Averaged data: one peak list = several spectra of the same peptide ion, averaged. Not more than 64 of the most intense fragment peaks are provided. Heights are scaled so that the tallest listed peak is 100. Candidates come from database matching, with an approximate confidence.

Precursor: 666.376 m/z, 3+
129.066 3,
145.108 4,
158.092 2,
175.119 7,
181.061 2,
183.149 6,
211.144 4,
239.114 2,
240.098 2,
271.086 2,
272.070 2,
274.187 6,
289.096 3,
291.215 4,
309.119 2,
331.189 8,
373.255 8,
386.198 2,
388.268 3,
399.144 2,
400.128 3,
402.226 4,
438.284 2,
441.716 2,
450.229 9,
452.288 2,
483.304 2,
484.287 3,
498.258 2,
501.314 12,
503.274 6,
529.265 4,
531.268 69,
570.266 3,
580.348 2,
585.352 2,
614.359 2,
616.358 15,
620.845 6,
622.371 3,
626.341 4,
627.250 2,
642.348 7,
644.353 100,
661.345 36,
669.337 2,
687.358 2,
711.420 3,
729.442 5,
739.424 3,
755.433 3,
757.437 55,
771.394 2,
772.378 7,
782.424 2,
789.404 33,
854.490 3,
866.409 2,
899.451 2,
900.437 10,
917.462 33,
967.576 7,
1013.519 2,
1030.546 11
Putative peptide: [iTRAQ4plex]-WAELLPLLQQC[Carbamidomethyl]QVVR - 0.99
Modifications: an iTRAQ 4-plex tag on the N-terminus and carbamidomethylation on C11
Formula: C88[13C]3H149N24[15N]O23S
Residues whose order the peaks leave open: none
Explained peaks: b4 (644.353), b3 (531.268), b5 (757.437), y5 (661.345), y6 (789.404), y7 (917.462), a4 (616.358), y4 (501.314), y8 (1030.546), y7-17 (900.437), b1 (331.189), y3 (373.255), y1 (175.119), y6-17 (772.378), b7 (967.576), a3 (503.274), y2 (274.187), y10^2 (620.845), int(LP-28) (183.149), a5 (729.442), int(LP) (211.144), whole tag (145.108), b4-18 (626.341), b2 (402.226), y4-17 (484.287), int(QC[Carbamidomethyl]) (289.096), b6 (854.490), b5-18 (739.424), y1-17 (158.092), y8-17 (1013.519), y4-18 (483.304), int(PLLQQ) (580.348), int(PLLQ) (452.288)

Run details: Taxon: Plasmodium falciparum. The fragments were produced by HCD.